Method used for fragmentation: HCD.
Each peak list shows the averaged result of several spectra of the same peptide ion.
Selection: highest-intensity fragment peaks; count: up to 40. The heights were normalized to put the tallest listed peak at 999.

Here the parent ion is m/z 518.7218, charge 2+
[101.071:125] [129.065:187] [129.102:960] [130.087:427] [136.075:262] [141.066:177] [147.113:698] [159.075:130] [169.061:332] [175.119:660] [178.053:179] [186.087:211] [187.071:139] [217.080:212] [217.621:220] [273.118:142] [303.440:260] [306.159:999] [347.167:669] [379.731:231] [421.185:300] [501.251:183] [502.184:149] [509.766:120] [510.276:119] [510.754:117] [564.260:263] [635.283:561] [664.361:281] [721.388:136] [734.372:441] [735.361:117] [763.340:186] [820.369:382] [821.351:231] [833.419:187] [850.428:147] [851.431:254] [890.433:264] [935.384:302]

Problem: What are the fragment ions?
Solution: [(101.071, "Q immonium"), (175.119, "y1"), (217.080, "b2"), (306.159, "y2"), (421.185, "y3"), (635.283, "y5"), (763.340, "y6"), (820.369, "y7"), (935.384, "y8")]

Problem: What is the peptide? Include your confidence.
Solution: TN[Deamidated]GQDVN[Deamidated]MR (very strong, 99%)

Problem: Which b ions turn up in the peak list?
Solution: b2.

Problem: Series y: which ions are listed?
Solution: y1, y2, y3, y5, y6, y7 and y8.

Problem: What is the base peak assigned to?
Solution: The signal at m/z 306.159 corresponds to y2, namely the last 2 residues (MR), charge 1+.